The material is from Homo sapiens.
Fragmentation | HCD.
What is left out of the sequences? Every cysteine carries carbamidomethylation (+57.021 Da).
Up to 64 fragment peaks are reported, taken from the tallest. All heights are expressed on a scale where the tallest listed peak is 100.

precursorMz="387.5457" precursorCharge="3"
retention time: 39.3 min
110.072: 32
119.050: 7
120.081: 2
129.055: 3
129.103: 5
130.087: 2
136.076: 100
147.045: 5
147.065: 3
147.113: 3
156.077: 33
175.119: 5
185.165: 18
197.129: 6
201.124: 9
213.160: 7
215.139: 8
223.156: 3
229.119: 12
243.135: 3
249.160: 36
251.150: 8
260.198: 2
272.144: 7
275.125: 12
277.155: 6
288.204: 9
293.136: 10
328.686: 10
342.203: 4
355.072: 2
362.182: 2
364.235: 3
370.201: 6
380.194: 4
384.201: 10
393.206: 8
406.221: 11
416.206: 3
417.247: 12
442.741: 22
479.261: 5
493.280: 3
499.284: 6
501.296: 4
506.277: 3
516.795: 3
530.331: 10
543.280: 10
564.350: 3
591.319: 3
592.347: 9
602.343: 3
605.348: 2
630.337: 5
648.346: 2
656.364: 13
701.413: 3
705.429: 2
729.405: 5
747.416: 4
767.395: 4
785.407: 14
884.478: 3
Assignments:
156.08 → y1
293.14 → y2
406.22 → y3
543.28 → y4
272.14 → y4^2+
656.36 → y5
328.69 → y5^2+
785.41 → y6
393.21 → y6^2+
884.48 → y7
442.74 → y7^2+
499.28 → y8^2+
277.16 → b2
275.13 → y2-H2O
767.40 → y6-H2O
384.20 → y6-H2O^2+
249.16 → a2
185.17 → internal LV-CO
201.12 → internal VE-CO
213.16 → internal LV
215.14 → internal EL-CO
223.16 → internal LH-CO
229.12 → internal VE
243.14 → internal EL
251.15 → internal LH
342.20 → internal LVE
362.18 → internal ELH-H2O
364.24 → internal LHL
380.19 → internal ELH
479.26 → internal VELH
493.28 → internal ELHL
501.30 → internal LHLH
110.07 → immonium H
136.08 → immonium Y
ID: YLVELHLHH
Posterior probability: 99%
Formula: C55H81N15O13
Precursor error: +1.2 ppm
Share of listed intensity explained: 77%
Cleavages seen: 8 of 8
Protein: Leucine-rich repeat-containing protein 4 (LRRC4, Q9HBW1)
Protein positions: 291-299
Protein's organism: Homo sapiens
Residues the ladder does not order: none